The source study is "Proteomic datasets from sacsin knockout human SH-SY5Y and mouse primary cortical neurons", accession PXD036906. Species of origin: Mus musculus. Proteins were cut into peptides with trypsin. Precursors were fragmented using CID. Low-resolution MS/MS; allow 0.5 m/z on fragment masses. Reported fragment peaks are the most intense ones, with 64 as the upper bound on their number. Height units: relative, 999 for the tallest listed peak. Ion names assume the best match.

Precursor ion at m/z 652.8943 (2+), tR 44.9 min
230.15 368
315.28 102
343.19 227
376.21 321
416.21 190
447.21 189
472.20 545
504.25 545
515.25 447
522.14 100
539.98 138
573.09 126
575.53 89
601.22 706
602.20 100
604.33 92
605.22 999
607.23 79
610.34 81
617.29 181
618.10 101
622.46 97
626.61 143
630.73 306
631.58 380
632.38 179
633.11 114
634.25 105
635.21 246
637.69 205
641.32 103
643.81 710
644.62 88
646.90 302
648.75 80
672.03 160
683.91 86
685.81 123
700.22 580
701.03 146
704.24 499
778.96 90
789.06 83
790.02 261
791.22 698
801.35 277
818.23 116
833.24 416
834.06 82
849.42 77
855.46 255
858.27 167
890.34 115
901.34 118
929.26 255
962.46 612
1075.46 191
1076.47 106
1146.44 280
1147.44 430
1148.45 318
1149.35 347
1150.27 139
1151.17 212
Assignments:
- y1+ +K[+229.1629], 376.21
- y2+ +A, 447.21
- y3+ +G, 504.25
- y4+ +T, 605.22
- y5+ +V, 704.24
- y6+ +E, 833.24
- y7+ +E, 962.46
- b1+ +[+229.1629]-L, 343.19
- b2+ +E, 472.20
- b3+ +E, 601.22
- b4+ +V, 700.22
- b5+ +T, 801.35
- b6+ +G, 858.27
- a1+, 315.28
- precursor-H2O++, 643.81
- b3+ isotope, 602.20
- b4+ isotope, 701.03
- y6+ isotope, 834.06
Top candidate: [+229.1629]-LEEVTGAK[+229.1629]
Chance of being right: 99%
Modifications: a TMT 6/10/11-plex tag on the N-terminus and a TMT 6/10/11-plex tag on K8; Error: -1.0 ppm; Protein match: 2-(3-amino-3-carboxypropyl)histidine synthase subunit 2 (Dph2, Q9CR25); Measured neutral mass: 1303.774 Da; Order not shown by the fragments: none